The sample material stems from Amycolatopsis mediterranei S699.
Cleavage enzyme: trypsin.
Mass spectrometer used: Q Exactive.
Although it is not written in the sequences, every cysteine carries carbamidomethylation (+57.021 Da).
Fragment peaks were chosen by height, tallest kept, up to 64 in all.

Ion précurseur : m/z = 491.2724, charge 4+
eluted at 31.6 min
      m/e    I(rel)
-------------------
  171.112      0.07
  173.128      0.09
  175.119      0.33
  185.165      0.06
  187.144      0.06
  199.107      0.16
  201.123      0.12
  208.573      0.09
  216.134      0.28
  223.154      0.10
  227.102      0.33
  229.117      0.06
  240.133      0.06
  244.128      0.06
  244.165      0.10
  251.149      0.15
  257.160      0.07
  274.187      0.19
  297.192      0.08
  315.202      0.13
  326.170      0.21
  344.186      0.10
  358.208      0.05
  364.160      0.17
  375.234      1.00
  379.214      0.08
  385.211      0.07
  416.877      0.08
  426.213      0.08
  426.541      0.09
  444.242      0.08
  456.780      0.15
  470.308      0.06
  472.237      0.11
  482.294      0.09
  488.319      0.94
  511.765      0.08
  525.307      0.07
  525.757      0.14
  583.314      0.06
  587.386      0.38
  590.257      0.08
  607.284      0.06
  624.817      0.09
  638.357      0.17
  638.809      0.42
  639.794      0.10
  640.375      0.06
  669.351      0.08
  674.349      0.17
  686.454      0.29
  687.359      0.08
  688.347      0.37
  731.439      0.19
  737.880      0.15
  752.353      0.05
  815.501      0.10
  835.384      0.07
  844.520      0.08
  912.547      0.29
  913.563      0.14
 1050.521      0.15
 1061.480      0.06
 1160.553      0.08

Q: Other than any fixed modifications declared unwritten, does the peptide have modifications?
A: No, none to report.

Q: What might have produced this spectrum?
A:
1) SKVEKDPEHPEVVLTVR (99%)

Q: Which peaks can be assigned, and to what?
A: 173.128 -> int. TV-CO | 175.119 -> y1 | 199.107 -> b2-NH3 | 201.123 -> int. TV | 216.134 -> b2 | 227.102 -> int. PE | 229.117 -> int. VE | 244.128 -> int. KD | 257.160 -> y2-NH3 | 274.187 -> y2 | 297.192 -> b3-H2O | 315.202 -> b3 | 326.170 -> int. PEV | 344.186 -> b6^2+ | 358.208 -> y3-NH3 | 364.160 -> int. PEH | 375.234 -> y3 | 426.213 -> b11^3+ | 444.242 -> b4 | 456.780 -> y8^2+ | 470.308 -> y4-H2O | 472.237 -> int. VEKD | 488.319 -> y4 | 525.307 -> y9^2+ | 525.757 -> b9^2+ | 587.386 -> y5 | 590.257 -> int. PEHPE | 638.357 -> y11^2+ | 638.809 -> b11^2+ | 669.351 -> b6-H2O | 686.454 -> y6 | 687.359 -> b6 | 688.347 -> b12^2+ | 737.880 -> b13^2+ | 815.501 -> y7 | 912.547 -> y8 | 1050.521 -> b9

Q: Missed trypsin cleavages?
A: The number of missed sites is 2: after K2 and K5.

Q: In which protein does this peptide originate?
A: DNA-binding response regulator MtrA (RAM_41070, A0A9R0P5H1), residues 200 to 216.

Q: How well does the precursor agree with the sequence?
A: Taking 491.2718 as the calculated m/z, the error equals +1.2 ppm.